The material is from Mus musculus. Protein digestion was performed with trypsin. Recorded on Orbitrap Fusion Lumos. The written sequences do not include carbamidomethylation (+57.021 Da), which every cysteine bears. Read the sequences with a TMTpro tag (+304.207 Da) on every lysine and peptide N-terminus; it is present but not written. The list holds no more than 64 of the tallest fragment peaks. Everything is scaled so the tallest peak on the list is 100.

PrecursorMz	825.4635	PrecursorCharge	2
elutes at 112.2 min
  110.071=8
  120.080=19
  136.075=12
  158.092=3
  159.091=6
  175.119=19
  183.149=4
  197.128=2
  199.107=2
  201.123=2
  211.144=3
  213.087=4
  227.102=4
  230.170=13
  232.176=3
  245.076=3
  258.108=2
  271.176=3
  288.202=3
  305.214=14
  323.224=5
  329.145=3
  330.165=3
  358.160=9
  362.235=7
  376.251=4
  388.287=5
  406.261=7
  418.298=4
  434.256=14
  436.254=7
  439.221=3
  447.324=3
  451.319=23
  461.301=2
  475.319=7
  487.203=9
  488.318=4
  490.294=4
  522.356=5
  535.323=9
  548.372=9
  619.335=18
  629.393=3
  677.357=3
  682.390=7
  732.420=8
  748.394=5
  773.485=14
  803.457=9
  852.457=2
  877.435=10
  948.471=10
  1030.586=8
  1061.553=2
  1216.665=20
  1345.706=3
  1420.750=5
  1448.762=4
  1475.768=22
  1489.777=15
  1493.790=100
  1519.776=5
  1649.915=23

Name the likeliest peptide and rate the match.
EWGAEALTSLIR (secure, 99%)

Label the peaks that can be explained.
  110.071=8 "?"
  120.080=19 "?"
  136.075=12 "?"
  158.092=3 "y1-NH3"
  159.091=6 "imm. W"
  175.119=19 "y1"
  183.149=4 "?"
  197.128=2 "?"
  199.107=2 "?"
  201.123=2 "?"
  211.144=3 "?"
  213.087=4 "?"
  227.102=4 "?"
  230.170=13 "?"
  232.176=3 "?"
  245.076=3 "?"
  258.108=2 "int. GAE"
  271.176=3 "y2-NH3"
  288.202=3 "y2"
  305.214=14 "whole tag"
  323.224=5 "?"
  329.145=3 "int. GAEA"
  330.165=3 "?"
  358.160=9 "?"
  362.235=7 "?"
  376.251=4 "?"
  388.287=5 "?"
  406.261=7 "a1"
  418.298=4 "?"
  434.256=14 "b1"
  436.254=7 "?"
  439.221=3 "?"
  447.324=3 "?"
  451.319=23 "?"
  461.301=2 "?"
  475.319=7 "?"
  487.203=9 "?"
  488.318=4 "y4"
  490.294=4 "?"
  522.356=5 "?"
  535.323=9 "?"
  548.372=9 "?"
  619.335=18 "?"
  629.393=3 "?"
  677.357=3 "b3"
  682.390=7 "?"
  732.420=8 "?"
  748.394=5 "b4"
  773.485=14 "y7"
  803.457=9 "?"
  852.457=2 "?"
  877.435=10 "b5"
  948.471=10 "b6"
  1030.586=8 "y10"
  1061.553=2 "b7"
  1216.665=20 "y11"
  1345.706=3 "?"
  1420.750=5 "?"
  1448.762=4 "?"
  1475.768=22 "?"
  1489.777=15 "?"
  1493.790=100 "?"
  1519.776=5 "?"
  1649.915=23 "precursor"

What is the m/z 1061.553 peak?
The peak at m/z 1061.553 belongs to b7, i.e. the first 7 residues (EWGAEAL), charge 1+.

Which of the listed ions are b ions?
b1, b3, b4, b5, b6 and b7.

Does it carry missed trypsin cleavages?
Missed sites: 0.